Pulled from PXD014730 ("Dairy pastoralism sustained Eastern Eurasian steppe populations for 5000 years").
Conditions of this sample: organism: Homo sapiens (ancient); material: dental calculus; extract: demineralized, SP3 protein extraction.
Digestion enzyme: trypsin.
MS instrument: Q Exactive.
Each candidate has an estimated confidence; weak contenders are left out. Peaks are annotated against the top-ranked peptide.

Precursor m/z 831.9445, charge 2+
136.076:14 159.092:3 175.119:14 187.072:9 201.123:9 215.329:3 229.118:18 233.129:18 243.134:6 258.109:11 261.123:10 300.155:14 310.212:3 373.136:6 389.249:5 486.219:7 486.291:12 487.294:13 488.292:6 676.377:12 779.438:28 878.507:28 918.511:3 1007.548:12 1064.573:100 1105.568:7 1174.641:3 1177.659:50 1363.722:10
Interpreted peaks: 136.08 imm. Y; 175.12 y(1); 187.07 int. DA; 201.12 a(2); 229.12 b(2); 243.13 int. EL; 258.11 int. AGE; 300.16 b(3); 373.14 int. DAGE; 389.25 y(3); 486.22 b(5); 779.44 y(6); 878.51 y(7); 1007.55 y(8); 1064.57 y(9); 1177.66 y(10); 1363.72 y(12)
Rank 1: LDAGELGEVYQVLTR 99%
Precursor mass error: +7.2 ppm
Explained intensity: 79%
Backbone bonds with an ion: 9 of 14
Observed mass: 1661.874 Da
Stretches of unproven order: L1-D2, G4-E5, Y10-V12, L13-T14